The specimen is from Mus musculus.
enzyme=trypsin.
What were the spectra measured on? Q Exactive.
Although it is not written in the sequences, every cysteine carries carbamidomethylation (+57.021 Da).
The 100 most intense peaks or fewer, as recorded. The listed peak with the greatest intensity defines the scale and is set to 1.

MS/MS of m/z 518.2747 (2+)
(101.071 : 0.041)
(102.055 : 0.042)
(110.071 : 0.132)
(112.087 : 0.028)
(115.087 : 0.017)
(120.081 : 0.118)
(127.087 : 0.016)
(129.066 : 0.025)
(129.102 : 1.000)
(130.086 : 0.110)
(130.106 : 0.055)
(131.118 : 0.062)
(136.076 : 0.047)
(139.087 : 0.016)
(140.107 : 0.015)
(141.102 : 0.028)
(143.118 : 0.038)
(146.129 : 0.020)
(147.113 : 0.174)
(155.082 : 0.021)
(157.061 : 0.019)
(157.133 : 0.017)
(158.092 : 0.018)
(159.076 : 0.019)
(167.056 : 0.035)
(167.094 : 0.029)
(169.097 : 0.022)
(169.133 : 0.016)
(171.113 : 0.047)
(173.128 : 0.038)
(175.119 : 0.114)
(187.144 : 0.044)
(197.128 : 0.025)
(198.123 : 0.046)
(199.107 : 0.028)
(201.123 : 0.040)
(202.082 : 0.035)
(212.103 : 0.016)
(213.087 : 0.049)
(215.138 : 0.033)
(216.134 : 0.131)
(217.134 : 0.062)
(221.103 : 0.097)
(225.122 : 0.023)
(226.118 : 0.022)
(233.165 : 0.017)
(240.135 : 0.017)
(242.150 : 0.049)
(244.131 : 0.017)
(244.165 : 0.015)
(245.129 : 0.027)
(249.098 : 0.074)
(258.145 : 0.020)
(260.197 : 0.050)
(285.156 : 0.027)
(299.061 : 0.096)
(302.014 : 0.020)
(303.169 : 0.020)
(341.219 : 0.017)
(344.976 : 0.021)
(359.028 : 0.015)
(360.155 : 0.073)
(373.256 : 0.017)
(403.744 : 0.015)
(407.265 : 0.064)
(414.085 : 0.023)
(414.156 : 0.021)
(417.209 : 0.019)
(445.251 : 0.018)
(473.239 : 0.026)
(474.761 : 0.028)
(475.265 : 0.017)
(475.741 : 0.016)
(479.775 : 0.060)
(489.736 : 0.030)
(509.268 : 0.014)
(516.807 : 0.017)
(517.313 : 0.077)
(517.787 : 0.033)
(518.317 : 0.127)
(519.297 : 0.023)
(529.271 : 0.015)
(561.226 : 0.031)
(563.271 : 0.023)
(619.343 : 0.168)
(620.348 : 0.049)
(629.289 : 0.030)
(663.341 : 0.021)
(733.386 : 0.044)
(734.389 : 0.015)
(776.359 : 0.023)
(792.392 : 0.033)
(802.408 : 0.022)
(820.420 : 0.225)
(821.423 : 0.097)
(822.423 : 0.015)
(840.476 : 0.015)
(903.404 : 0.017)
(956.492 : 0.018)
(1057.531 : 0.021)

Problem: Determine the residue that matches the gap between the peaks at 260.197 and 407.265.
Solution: That is a gap of 147.068, so it matches phenylalanine (F) (residue mass 147.068).

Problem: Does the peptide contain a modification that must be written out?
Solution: The answer is no.

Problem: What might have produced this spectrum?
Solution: SKSNPDFLK (0.99)

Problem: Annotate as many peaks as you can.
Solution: 120.081 = Imm-F, 129.102 = y1-H2O, 130.086 = y1-NH3, 130.106 = y1-H2O isotope, 147.113 = y1, 198.123 = b2-H2O, 199.107 = b2-NH3, 216.134 = b2, 260.197 = y2, 285.156 = b3-H2O, 303.169 = b3, 360.155 = internal PDF, 407.265 = y3, 417.209 = b4, 473.239 = internal PDFL, 474.761 = y8^2, 475.265 = y8^2 isotope, 509.268 = parent-H2O^2, 619.343 = y5, 620.348 = y5 isotope, 629.289 = b6, 733.386 = y6, 734.389 = y6 isotope, 776.359 = b7, 802.408 = y7-H2O, 820.420 = y7, 821.423 = y7 isotope, 822.423 = y7 2nd isotope

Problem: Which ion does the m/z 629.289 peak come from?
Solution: The ion at m/z 629.289 is b6, corresponding to the first 6 residues (SKSNPD), charge 1+.

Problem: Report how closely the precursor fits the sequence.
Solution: Taking 518.2771 as the calculated m/z, the error equals -4.6 ppm.

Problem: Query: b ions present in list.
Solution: b2, b3, b4, b6 and b7.